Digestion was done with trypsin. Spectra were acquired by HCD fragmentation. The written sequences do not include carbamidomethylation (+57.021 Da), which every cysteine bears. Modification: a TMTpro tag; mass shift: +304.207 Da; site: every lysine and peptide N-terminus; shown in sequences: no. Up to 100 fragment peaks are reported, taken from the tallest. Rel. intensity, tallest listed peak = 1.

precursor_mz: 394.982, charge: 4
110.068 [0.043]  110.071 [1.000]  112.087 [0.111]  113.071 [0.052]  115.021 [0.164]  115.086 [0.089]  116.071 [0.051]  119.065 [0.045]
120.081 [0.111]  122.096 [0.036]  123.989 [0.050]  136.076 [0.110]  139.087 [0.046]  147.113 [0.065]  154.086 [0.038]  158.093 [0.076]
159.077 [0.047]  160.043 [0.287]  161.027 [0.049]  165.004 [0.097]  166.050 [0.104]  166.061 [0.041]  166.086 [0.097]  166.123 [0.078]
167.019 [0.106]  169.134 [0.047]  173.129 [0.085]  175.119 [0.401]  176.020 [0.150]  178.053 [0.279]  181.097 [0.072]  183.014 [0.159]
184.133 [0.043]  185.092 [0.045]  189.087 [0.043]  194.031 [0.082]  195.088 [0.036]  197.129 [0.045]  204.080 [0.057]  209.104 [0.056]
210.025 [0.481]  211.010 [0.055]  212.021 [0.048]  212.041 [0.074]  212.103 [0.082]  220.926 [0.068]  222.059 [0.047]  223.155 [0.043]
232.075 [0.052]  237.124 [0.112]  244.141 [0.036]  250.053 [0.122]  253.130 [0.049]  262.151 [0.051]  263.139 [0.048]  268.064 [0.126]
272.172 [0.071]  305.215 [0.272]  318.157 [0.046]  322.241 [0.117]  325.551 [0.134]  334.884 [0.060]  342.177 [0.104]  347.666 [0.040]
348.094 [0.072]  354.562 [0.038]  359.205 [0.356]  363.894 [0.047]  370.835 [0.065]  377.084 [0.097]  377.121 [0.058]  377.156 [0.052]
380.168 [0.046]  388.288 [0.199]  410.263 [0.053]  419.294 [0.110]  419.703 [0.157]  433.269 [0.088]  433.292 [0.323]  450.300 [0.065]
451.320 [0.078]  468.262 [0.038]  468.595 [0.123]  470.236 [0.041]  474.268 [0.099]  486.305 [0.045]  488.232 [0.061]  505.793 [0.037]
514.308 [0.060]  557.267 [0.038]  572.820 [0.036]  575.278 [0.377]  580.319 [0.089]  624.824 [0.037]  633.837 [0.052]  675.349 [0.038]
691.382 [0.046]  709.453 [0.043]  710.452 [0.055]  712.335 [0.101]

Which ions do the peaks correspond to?
y1 +R = 175.119; y2 +S = 262.151; y3 +P = 359.205; y5 +SE = 575.278; y6 +H = 712.335; y7 2+ +K = 572.820; b1 +Q = 433.269; b2 2+ +K = 433.292; b3 3+ +H = 334.884; b4 3+ +S = 363.894; b7 3+ +EPS = 468.262; y1-NH3 = 158.093; y2-H2O = 244.141; y3-NH3 = 342.177; y4-H2O = 470.236; y5-H2O = 557.267; y6-H2O 2+ = 347.666; imm(H) = 110.071; imm(R-NH3) = 112.087; tag ion = 305.215

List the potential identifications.
QKHSEPSR
Match probability: 99%

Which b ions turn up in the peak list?
b1, b2, b3, b4 and b7.

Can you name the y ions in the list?
y1, y2, y3, y5, y6 and y7.

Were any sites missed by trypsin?
1; cleavage was missed after K2.